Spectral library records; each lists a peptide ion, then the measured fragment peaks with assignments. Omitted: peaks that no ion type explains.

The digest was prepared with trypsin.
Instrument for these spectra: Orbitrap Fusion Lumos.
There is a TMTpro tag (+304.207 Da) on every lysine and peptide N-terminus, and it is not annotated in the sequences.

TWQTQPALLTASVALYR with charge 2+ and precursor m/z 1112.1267
175.118	12	y1
305.214	15	intact tag
406.261	56	b1
564.346	19	a2
592.340	24	b2
692.408	10	a3
708.400	12	y6
720.399	43	b3
821.446	24	b4
880.482	9	y8
931.495	10	b5-H2O
949.504	58	b5
993.568	12	y9
1103.621	22	precursor-NH3(2+)
1230.678	11	b8
1274.740	84	y12
1275.745	100	y12+i
1402.795	10	y13
1503.853	29	y14
1504.854	37	y14+i
1631.898	13	y15
Chance of being right: 0.99

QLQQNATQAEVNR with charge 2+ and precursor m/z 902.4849
175.119	17	y1
272.135	10	y2-NH3
289.163	8	y2
305.214	10	intact tag
371.202	9	y3-NH3
388.230	29	y3
405.278	20	a1
433.273	100	b1
517.273	8	y4
546.356	50	b2
588.312	12	y5
674.415	41	b3
716.367	15	y6
802.473	11	b4
817.417	15	y7
888.448	13	y8
889.455	15	y8+i
893.977	18	precursor-NH3(2+)
987.556	9	b6
1002.495	14	y9
1088.603	8	b7
1130.552	15	y10
1258.614	21	y11
1371.699	14	y12
Chance of being right: 0.99

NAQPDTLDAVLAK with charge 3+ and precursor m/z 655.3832
213.086	5	int(PD)
229.117	2	int(LD)
286.138	2	int(DAV)
296.123	10	int(PDT-H2O)
300.154	2	int(LDA)
305.214	2	intact tag
314.134	10	int(PDT)
330.165	3	int(DTL)
399.223	1	int(LDAV)
419.257	5	b1
451.319	29	y1
490.293	9	b2
522.356	42	y2
542.244	31	int(PDTLD)
590.357	6	a3
601.326	1	b3-NH3
613.280	6	int(PDTLDA)
618.351	100	b3
635.439	31	y3
734.508	6	y4
805.546	2	y5
813.407	1	b5-NH3
830.430	8	b5
913.466	7	b6-H2O
920.573	2	y6
931.476	8	b6
1044.563	1	b7
1159.586	3	b8
1230.626	6	b9
Chance of being right: 0.99